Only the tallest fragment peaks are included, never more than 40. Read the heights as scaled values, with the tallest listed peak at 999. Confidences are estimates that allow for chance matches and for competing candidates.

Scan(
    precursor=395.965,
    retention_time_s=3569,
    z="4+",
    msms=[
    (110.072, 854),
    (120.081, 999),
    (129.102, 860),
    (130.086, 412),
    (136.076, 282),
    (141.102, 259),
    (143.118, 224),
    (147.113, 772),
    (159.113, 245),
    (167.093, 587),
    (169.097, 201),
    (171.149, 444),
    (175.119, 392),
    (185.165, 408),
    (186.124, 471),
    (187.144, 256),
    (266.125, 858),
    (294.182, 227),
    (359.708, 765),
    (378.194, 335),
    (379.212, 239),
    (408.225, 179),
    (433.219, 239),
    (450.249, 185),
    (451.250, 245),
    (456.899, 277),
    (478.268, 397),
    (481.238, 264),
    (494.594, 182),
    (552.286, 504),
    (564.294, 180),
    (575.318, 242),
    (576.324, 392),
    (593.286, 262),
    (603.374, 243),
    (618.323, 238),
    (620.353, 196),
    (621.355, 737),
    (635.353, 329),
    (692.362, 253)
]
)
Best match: [+57.0215]-VIAHPSFHNINFK
ID confidence: toss-up
Not ruled out: VIAH[+57.0215]PSFHNINFK (long shot)
The site of the modification is ambiguous.
Protein match: Transcription elongation factor SPT6 (SUPT6H, Q7KZ85) | Position in protein: 1329-1341 | Organism: Homo sapiens | Observed mass: 1579.831 Da
Peak assignments (first sequence):
110.072,Imm-H
120.081,Imm-F
129.102,a1
130.086,y1-NH3
147.113,y1
294.182,y2
378.194,y6-NH3 2+
408.225,y3
552.286,y9 2+
618.323,y5-NH3
635.353,y5

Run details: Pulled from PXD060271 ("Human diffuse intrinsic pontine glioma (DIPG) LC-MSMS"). Taxonomy: Homo sapiens. Peptides were produced with trypsin as the protease. Spectra were recorded on Q Exactive HF using HCD fragmentation.